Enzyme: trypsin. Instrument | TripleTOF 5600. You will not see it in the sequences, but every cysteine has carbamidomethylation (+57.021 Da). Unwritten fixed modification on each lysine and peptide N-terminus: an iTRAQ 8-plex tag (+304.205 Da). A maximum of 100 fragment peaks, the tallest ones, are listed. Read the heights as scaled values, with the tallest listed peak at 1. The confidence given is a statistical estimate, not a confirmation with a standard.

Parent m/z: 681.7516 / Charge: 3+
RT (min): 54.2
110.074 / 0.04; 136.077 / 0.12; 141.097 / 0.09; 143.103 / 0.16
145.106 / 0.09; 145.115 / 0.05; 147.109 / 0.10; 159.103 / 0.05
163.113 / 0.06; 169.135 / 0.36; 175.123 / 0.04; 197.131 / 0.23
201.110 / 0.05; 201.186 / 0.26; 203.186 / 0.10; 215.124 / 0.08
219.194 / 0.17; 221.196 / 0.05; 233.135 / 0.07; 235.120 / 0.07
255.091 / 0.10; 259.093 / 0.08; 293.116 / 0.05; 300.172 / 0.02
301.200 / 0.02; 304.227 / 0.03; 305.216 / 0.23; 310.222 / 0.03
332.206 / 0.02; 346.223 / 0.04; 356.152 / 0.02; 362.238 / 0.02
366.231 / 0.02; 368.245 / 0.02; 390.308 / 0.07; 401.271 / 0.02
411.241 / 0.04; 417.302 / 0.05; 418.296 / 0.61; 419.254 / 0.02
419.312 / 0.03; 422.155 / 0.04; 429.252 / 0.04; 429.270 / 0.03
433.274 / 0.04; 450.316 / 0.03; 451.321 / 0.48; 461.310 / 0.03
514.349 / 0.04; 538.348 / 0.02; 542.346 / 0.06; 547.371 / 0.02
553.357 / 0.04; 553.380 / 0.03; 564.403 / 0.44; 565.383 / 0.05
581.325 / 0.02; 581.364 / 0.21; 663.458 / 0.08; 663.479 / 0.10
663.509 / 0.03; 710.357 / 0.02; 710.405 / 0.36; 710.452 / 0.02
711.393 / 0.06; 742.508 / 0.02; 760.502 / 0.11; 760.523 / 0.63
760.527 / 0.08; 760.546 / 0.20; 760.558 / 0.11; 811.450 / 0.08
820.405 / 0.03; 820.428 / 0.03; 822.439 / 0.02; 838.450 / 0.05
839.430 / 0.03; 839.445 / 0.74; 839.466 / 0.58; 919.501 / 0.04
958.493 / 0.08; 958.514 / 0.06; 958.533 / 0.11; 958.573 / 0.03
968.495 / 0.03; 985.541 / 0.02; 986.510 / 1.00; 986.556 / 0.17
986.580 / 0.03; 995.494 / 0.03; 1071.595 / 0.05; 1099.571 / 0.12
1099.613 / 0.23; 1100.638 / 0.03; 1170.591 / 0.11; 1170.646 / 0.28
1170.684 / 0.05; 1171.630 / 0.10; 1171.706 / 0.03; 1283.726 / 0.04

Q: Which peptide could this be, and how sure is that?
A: IYEEFLAIPVIK
Confidence: 0.99

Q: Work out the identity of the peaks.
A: [(451.321, "y1 +K"), (564.403, "y2 +I"), (663.479, "y3 +V"), (760.523, "y4 +P"), (418.296, "b1 +I"), (581.364, "b2 +Y"), (710.405, "b3 +E"), (839.445, "b4 +E"), (986.510, "b5 +F"), (1099.613, "b6 +L"), (1170.646, "b7 +A"), (1283.726, "b8 +I"), (547.371, "y2-NH3"), (968.495, "b5-H2O"), (390.308, "a1"), (553.357, "a2"), (811.450, "a4"), (169.135, "internal-PV-CO"), (197.131, "internal-PV"), (259.093, "internal-EE"), (293.116, "internal-YE"), (422.155, "internal-YEE"), (136.077, "imm. Y"), (305.216, "cleaved tag")]

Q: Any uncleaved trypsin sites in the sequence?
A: No, none.